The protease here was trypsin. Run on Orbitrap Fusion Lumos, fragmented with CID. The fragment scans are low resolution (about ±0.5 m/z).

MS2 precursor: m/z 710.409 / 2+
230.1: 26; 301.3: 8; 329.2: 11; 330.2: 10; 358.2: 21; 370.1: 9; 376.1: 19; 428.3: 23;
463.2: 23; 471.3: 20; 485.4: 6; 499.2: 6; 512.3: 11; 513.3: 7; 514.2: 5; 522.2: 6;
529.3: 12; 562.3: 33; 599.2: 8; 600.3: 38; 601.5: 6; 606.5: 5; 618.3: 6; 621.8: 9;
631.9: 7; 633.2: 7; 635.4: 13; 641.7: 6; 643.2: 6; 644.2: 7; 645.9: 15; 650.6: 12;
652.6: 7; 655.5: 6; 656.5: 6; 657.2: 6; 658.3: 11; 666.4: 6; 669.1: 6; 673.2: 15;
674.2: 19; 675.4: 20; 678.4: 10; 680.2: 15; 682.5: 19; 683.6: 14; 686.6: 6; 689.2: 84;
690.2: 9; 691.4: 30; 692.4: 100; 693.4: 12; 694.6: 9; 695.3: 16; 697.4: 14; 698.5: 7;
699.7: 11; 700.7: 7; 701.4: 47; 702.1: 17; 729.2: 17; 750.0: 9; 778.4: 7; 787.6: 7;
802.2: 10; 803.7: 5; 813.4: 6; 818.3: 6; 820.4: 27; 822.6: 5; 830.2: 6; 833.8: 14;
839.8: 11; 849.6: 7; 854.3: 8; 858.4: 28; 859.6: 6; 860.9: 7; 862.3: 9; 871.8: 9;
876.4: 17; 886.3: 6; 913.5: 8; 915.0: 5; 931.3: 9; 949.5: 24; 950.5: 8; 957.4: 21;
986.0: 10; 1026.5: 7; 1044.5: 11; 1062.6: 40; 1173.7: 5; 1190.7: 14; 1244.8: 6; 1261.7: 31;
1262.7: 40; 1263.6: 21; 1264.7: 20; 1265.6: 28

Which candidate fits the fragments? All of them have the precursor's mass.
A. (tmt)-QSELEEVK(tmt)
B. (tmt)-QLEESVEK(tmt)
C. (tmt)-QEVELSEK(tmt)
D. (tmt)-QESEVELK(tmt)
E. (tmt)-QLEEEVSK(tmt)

Final answer: E, (tmt)-QLEEEVSK(tmt).

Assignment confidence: 99%
Interpreted peaks: 358.2 (b1); 376.1 (y1); 463.2 (y2); 471.3 (b2); 562.3 (y3); 600.3 (b3); 601.5 (b3 iso1); 691.4 (y4); 701.4 (precursor-H2O(2+)); 820.4 (y5); 858.4 (b5); 859.6 (b5 iso1); 949.5 (y6); 950.5 (y6 iso1); 957.4 (b6); 1026.5 (b7-H2O); 1044.5 (b7); 1062.6 (y7)